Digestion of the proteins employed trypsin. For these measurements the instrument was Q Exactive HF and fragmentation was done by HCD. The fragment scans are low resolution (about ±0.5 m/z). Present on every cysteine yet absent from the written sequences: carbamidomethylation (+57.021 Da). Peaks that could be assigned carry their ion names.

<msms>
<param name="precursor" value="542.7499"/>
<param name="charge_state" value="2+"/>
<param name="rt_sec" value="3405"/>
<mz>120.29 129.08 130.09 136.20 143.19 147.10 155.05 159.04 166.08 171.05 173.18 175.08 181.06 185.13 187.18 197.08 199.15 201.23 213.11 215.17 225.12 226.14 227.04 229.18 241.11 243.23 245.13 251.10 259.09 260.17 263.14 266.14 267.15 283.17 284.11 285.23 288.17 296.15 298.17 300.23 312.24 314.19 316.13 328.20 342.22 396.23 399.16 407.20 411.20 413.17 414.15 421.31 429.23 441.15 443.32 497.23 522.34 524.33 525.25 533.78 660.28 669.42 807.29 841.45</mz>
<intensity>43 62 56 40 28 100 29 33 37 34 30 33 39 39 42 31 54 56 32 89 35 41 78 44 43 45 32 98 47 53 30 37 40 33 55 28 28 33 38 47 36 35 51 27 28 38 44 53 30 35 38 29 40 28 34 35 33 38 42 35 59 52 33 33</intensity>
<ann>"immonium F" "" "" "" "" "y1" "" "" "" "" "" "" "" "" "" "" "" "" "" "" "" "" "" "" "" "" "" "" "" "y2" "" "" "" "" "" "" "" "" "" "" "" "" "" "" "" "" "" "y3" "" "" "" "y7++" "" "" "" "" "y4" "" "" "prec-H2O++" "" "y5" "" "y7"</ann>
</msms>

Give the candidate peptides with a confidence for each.
QDGDFDFLK - very high, 99%

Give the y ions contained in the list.
y1, y2, y3, y4, y5 and y7.

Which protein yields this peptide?
Serine/threonine-protein kinase 3 (STK3, Q13188), residues 433 to 441.

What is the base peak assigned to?
Peak at m/z 147.10, assigned y1: the last residue (K), charge 1+.

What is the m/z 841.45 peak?
m/z 841.45 is assigned as y7, that is, the last 7 residues (GDFDFLK), charge 1+.